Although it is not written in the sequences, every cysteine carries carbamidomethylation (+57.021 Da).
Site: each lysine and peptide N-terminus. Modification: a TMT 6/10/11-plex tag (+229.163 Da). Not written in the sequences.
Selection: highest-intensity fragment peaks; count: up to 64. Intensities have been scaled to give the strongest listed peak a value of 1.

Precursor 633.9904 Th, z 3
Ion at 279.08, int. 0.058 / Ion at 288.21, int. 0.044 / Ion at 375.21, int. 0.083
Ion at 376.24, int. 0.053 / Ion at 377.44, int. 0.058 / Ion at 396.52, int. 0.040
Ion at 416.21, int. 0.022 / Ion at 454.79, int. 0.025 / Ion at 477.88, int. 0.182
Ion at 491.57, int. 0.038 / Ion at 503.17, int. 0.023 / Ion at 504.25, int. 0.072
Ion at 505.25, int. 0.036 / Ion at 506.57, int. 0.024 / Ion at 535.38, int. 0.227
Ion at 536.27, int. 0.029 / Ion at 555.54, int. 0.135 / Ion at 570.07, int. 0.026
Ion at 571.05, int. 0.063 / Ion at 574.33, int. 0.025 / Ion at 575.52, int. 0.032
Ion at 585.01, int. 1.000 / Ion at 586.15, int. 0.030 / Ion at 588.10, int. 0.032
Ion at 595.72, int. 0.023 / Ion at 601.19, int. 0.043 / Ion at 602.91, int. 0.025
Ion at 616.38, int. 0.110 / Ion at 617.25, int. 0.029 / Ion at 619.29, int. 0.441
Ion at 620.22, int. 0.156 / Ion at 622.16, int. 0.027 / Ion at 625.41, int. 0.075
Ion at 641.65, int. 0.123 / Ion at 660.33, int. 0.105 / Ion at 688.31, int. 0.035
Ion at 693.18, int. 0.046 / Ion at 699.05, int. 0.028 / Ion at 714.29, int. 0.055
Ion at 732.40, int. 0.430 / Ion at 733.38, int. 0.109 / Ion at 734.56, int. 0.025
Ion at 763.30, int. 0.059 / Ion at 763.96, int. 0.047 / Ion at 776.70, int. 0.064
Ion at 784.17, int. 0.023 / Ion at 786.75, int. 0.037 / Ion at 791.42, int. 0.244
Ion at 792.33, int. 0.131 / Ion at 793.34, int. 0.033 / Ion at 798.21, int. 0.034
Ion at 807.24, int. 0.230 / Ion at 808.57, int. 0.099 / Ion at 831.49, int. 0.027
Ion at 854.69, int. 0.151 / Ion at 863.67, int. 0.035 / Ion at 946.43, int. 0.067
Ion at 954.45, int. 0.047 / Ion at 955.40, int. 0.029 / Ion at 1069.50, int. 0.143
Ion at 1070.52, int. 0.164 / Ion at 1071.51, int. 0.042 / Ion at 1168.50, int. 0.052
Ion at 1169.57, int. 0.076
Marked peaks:
288.21	y2
375.21	y3
504.25	y4
619.29	y5
732.40	y6
831.49	y7
416.21	y7(2+)
946.43	y8
555.54	y9(2+)
660.33	b4
791.42	b5
954.45	b6
477.88	b6(2+)
1069.50	b7
535.38	b7(2+)
1168.50	b8
585.01	b8(2+)
641.65	b9(2+)
807.24	b12(2+)
854.69	b13-H2O(2+)
620.22	y5 13C
733.38	y6 13C
792.33	b5 13C
955.40	b6 13C
ID: TSELMYDVLDESLR (very high)
Modified residues: only the fixed ones
Chemical formula: C79[13C]4H135N18[15N]O29S
Bond coverage: 9 of 13
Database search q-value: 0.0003
Protein: AP-4 complex subunit epsilon-1 (AP4E1, Q9UPM8)
Residues: 291-304
Organism: Homo sapiens
Order taken from the database: T1-L4, L13-R14

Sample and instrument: Biological source: Homo sapiens. The sample: fraction: 18. For digestion, trypsin was used. Instrument used: Orbitrap Fusion Lumos. Fragmentation used: CID. Fragment m/z values are accurate only to about 0.5.